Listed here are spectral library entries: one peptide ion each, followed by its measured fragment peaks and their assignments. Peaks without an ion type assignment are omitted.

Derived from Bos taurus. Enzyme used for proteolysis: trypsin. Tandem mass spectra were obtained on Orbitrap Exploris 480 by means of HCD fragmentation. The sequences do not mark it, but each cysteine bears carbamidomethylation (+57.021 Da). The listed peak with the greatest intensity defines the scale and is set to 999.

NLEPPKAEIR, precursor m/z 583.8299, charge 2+
175.119:265 "y1+"; 200.139:459 "a2+"; 228.134:322 "b2+"; 288.203:145 "y2+"; 357.177:144 "b3+"; 357.218:159 "y6++"; 405.745:617 "y7++"; 461.261:112 "y8-H2O++";
713.431:244 "y6+"; 810.484:999 "y7+"; 939.524:186 "y8+"
ID confidence: 0.98

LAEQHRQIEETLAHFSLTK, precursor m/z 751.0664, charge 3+
110.071:903 "imm H"; 120.081:999 "imm F"; 129.102:885 "y1-H2O+"; 130.086:445 "y1-NH3+"; 147.113:650 "y1+"; 157.134:454 "a2+"; 173.128:422 "internal-SL-CO"; 185.129:346 "b2+";
201.123:446 "internal-SL"; 248.160:302 "y2+"; 432.227:458 "b7++"; 488.771:266 "b8++"; 553.289:453 "b9++"; 595.348:297 "y5+"; 617.814:241 "b10++"; 659.335:414 "b11-H2O++";
668.339:410 "b11++"; 732.406:374 "y6+"; 760.399:320 "b13++"; 803.450:482 "y7+"; 905.483:295 "y15++"; 1034.034:314 "y17++"
ID confidence: 0.99